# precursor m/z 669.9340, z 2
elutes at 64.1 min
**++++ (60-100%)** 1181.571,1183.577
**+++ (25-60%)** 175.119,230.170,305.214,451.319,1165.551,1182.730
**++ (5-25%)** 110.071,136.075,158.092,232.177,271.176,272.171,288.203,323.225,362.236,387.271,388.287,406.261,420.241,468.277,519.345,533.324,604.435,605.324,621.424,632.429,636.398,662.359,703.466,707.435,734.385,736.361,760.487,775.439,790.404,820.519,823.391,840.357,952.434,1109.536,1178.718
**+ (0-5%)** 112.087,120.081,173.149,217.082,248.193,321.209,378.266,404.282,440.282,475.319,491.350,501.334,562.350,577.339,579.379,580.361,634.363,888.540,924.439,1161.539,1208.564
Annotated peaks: y1 +K(tmtpro) = 451.319 | y2 +Q = 579.379 | y3 +G = 636.398 | y4 +A = 707.435 | y5 +I = 820.519 | b1 +(tmtpro)-T = 406.261 | b2 +L = 519.345 | b3 +I = 632.429 | b4 +A = 703.466 | b5 +G = 760.487 | b6 +Q = 888.540 | y2-NH3 = 562.350 | b2-H2O = 501.334 | a1 = 378.266 | a2 = 491.350 | a3 = 604.435 | intact tag = 305.214
Top hit: (tmtpro)-TLIAGQK(tmtpro)
Conf.: 0.99
Chemical formula: C48[13C]14H109N11[15N]4O16; Error: +0.5 ppm; Measured neutral mass: 1337.853 Da; Residues the ladder does not order: none
Probable second peptide in the scan: (tmtpro)-GNEMSEVLR [z=2] - y1 = 175.119 | y2 = 288.203 | y3 = 387.271 | b3 = 605.324 | y6 = 734.385 | b4 = 736.361 | b5 = 823.391 | b6 = 952.434

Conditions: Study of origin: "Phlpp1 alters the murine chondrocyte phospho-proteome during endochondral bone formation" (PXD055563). The sample derives from Mus musculus. Recorded for this sample: material: chondrocytes; extract: total protein (unenriched); fraction: 05. Digestion protease: trypsin. Acquisition instrument: Orbitrap Fusion Lumos.